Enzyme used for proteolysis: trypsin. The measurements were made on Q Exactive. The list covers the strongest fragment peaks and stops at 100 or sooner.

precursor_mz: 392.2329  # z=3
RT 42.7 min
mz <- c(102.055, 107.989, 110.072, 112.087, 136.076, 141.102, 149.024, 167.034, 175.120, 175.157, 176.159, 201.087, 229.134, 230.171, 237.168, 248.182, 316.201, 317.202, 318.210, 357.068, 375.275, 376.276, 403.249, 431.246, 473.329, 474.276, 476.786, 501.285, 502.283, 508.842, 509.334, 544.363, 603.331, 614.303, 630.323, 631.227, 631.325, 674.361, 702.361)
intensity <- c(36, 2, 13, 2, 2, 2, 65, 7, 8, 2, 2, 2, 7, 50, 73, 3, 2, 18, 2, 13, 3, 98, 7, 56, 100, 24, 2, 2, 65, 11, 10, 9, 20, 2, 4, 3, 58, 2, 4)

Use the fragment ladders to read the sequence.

Precursor at m/z 392.2329 and 3+, hence neutral mass 1173.677 Da.

From the C-terminus, the y series, with water plus one proton (19.018) as its origin:
y1 376.276: +357.258 = K(+229.16)
y2 473.329: +97.053 = P
y3 544.363: +71.034 = A
Spacing between the final y ion and MH+: 630.32 = a gap (residues unknown)

b series, read from the N-terminus, starting from a proton (1.007):
b1 317.202: +316.195 = S with the terminal +229.16
b2 431.246: +114.044 = N
b3 502.283: +71.037 = A
b4 631.325: +129.042 = E
b5 702.361: +71.036 = A
Delta (MH+ - H2O - last b): 454.31 = maybe K(+229.16) + P; order not shown

The match is the peptide [TMT6plex]-SNAEAPK[TMT6plex]. Its calculated mass is 1173.676 Da.

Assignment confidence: confident, 99%
Fragment ions: y2 (473.329), y1 (376.276), y2(2+) (237.168), b3 (502.283), b4 (631.325), b2 (431.246), cleaved tag (230.171), imm E (102.055), a4 (603.331), b1 (317.202), y3 (544.363), a2 (403.249), b5 (702.361), int. AE (201.087), b4-NH3 (614.303)